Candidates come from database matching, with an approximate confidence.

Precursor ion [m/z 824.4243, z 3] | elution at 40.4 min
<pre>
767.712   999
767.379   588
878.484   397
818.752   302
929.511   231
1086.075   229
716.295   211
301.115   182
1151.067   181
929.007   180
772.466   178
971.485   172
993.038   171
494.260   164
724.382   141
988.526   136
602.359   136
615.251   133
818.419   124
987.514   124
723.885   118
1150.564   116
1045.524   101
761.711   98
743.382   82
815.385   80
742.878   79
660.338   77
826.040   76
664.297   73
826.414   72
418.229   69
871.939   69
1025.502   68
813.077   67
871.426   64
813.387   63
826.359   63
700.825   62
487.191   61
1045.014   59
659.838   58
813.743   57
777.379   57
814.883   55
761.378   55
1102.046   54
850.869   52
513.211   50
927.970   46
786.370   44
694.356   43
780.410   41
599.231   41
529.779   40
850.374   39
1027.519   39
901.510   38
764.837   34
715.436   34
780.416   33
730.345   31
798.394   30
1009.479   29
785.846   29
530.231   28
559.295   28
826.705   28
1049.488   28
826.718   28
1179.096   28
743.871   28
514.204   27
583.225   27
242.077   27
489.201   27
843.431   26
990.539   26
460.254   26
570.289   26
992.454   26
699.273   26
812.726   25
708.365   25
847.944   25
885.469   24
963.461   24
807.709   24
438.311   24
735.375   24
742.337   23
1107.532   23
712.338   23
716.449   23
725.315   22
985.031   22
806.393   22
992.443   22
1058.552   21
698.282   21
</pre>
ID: N[+0.9840]GQWQTPVIKPYAPILMDPSSK [strong]
Theoretical neutral mass: 2470.2566 Da
Intensity explained: 43%
Bond coverage: 11 of 21
Matched peaks: 301.115 = b3; 418.229 = y4; 460.254 = internal KPYA; 487.191 = b4; 494.260 = y9++; 529.779 = y10++; 570.289 = internal PILMD; 615.251 = b5; 659.838 = y12++; 660.338 = y12++ M+1; 664.297 = y6; 698.282 = b6-H2O; 699.273 = b6-NH3; 716.295 = b6; 723.885 = y13++; 724.382 = y13++ M+1; 742.878 = b13++; 743.382 = b13++ M+1; 777.379 = y7; 818.419 = prec-H2O+++; 818.752 = prec-NH3+++; 847.944 = b15++; 878.484 = y16++; 929.007 = y17++; 929.511 = y17++ M+1; 987.514 = y9; 988.526 = y9 M+1; 993.038 = y18++; 1025.502 = b9; 1027.519 = b18++; 1058.552 = y10; 1086.075 = y19++

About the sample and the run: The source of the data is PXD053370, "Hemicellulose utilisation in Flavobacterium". The sample is from Flavobacterium sp. F52. Whole-cell proteomics of Flavobacterium strains grown on xyloglucan versus glucose as sole carbon source to identify the machinery for xyloglucan utilisation. Triplicate cultures were compared by label-free quantification, revealing an induced polysaccharide utilisation locus (XyGUL). Conditions of this sample: material: whole cells; medium: minimal A medium with glucose. Digestion was done with trypsin. Run on Orbitrap Fusion.